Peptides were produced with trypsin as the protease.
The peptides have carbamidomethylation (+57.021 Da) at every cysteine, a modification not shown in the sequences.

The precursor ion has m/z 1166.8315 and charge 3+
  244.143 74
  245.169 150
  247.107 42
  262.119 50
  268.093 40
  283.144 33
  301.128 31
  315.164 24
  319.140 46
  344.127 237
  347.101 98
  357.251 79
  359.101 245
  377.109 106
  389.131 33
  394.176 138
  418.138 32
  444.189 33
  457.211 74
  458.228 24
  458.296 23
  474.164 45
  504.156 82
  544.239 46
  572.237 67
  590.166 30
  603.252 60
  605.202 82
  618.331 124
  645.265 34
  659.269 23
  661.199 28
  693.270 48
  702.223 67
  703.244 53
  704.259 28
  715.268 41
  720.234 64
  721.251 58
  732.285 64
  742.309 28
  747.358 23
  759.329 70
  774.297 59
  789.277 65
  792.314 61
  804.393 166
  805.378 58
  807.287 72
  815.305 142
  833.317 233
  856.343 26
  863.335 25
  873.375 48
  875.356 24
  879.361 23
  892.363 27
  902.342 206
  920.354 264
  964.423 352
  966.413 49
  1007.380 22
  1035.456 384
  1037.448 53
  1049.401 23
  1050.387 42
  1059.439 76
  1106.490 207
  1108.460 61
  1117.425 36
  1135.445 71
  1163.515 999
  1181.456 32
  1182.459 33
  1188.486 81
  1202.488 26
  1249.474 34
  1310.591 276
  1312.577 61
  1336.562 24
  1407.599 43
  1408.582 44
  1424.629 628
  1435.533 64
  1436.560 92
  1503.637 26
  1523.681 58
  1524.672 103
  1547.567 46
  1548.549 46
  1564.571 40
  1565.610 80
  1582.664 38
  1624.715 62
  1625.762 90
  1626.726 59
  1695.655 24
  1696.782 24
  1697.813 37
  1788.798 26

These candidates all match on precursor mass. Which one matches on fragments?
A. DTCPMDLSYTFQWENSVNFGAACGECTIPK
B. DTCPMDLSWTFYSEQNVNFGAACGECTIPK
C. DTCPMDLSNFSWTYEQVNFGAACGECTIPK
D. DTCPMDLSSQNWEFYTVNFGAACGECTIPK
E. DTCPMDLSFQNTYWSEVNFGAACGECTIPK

Choose D, DTCPMDLSSQNWEFYTVNFGAACGECTIPK. Matched b and y fragment ions: 18 for A, 18 for B, 19 for C, 22 for D and 18 for E.

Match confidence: 99%
Peak labels: y11 (1163.515); y13 (1424.629); y9 (1035.456); y8 (964.423); y12 (1310.591); b8 (920.354); b3-H2O (359.101); PMD internal (344.127); b7 (833.317); y10 (1106.490); b8-H2O (902.342); y7 (804.393); b7-H2O (815.305); y5 (618.331); b3 (377.109); y14 isotope (1524.672); CGE internal (347.101); CPMD internal (504.156); b5 (605.202); y3 (357.251); PMDL internal (457.211); b10 (1135.445); b6-H2O (702.223); b6 (720.234); y15 (1624.715); y14 (1523.681); NF internal (262.119); NFG internal (319.140); PMDLS internal (544.239); b13-NH3 (1547.567); b4 (474.164); y13-NH3 (1407.599); b10-H2O (1117.425); b11 (1249.474); CPM internal (389.131); ACGE internal (418.138); NW internal (301.128); TVN internal (315.164); y4 (458.296); y6 (747.358); b9 (1007.380)